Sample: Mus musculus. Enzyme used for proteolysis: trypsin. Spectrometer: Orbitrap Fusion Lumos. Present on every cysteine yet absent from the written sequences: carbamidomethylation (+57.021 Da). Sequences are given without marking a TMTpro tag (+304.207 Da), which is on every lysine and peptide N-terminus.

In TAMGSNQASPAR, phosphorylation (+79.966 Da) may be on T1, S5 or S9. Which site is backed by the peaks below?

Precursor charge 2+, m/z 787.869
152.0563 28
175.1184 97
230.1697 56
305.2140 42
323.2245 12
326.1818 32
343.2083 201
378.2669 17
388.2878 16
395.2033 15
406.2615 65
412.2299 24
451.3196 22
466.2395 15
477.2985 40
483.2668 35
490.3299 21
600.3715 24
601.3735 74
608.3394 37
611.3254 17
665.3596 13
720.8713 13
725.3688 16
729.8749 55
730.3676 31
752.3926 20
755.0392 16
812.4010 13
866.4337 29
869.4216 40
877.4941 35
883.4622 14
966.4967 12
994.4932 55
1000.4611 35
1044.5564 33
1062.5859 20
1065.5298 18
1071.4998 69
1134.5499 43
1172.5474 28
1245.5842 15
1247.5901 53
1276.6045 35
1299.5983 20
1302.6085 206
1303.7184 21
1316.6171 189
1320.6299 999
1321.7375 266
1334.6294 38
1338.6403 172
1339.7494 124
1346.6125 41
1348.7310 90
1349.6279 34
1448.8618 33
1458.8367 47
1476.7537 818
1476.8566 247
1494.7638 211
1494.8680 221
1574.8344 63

The modification is located at S9, i.e. TAMGSNQAS[Phospho]PAR. Modification at S9 explains b5 at 752.3926, b6 at 866.4337 and b7 at 994.4932; modification at S5 does not. The signal assigned to b1 at 406.2615, b2 at 477.2985 and b7 at 994.4932 is compatible with S9 and not with T1.

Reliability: 0.99
Assigned peaks: {"y1": 175.12, "y3": 343.21, "b1": 406.26, "b2": 477.30, "b3": 608.34, "b4": 665.36, "b5": 752.39, "b6": 866.43, "b7": 994.49, "b8": 1065.53, "y3-NH3": 326.18, "y4-H3PO4": 412.23, "y5-H3PO4": 483.27, "y6-H3PO4": 611.33, "y7-H3PO4": 725.37, "y8-H3PO4": 812.40, "y9-H3PO4": 869.42, "y10-H3PO4": 1000.46, "y11-H3PO4": 1071.50, "b9-H3PO4": 1134.55, "a1": 378.27, "a7": 966.50, "cleaved tag": 305.21}